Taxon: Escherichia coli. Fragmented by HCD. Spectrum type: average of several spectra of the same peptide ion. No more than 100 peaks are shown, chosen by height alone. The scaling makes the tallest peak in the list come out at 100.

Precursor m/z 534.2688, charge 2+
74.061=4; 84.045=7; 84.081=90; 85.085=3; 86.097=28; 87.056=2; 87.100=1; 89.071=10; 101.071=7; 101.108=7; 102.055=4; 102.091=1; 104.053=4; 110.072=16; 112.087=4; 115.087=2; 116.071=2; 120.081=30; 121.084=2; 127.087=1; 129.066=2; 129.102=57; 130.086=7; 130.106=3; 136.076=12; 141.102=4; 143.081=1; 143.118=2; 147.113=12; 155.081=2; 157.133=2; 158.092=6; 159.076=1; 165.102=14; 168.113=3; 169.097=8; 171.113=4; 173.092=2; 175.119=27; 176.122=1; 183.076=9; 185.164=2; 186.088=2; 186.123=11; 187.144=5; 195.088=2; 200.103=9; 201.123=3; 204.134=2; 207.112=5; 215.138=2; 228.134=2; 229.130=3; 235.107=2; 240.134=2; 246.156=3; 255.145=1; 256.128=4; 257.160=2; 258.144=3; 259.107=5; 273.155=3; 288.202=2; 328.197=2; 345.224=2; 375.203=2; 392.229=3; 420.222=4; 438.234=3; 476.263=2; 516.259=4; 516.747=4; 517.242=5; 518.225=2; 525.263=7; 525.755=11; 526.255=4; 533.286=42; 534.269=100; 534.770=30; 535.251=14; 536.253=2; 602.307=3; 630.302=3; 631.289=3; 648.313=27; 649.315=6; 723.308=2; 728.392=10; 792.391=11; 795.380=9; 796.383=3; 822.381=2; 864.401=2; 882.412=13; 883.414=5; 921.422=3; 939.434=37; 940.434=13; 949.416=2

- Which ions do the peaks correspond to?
    175.119 y1 +R
  246.156 y2 +A
  345.224 y3 +V
  476.263 y4 +M
  648.313 y6 +N[Deamidated]G
  795.380 y7 +F
  882.412 y8 +S
  939.434 y9 +G
  186.123 b2 +KG
  273.155 b3 +S
  420.222 b4 +F
  723.308 b7 +N[Deamidated]GM
  822.381 b8 +V
  158.092 y1-NH3
  229.130 y2-NH3
  328.197 y3-NH3
  516.259 y5-NH3
  631.289 y6-NH3
  864.401 y8-H2O
  921.422 y9-H2O
  168.113 b2-H2O
  169.097 b2-NH3
  255.145 b3-H2O
  256.128 b3-NH3
  517.242 b5-H2O
  518.225 b5-NH3
  101.108 a1
  392.229 a4
  525.263 precursor-H2O++
  525.755 precursor-NH3++
  534.269 precursor++
  84.081 immonium K-NH3
  104.053 immonium M
  112.087 immonium R-NH3
  120.081 immonium F
  85.085 immonium K-NH3 isotope
  121.084 immonium F isotope
  176.122 y1 isotope
  526.255 precursor-NH3++ isotope
  534.770 precursor++ isotope
  649.315 y6 isotope
  796.383 y7 isotope
  883.414 y8 isotope
  940.434 y9 isotope

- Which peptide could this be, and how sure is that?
  1. KGSFN[Deamidated]GMVAR: secure

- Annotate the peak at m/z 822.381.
  The ion observed at m/z 822.381 is b8. It represents the first 8 residues (KGSFNGMV), charge 1+.

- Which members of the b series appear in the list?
  b2, b3, b4, b7 and b8.

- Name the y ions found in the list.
  y1, y2, y3, y4, y6, y7, y8 and y9.

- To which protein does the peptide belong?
  Quinone reductase (chrR, P0AGE6), residues 16 to 25.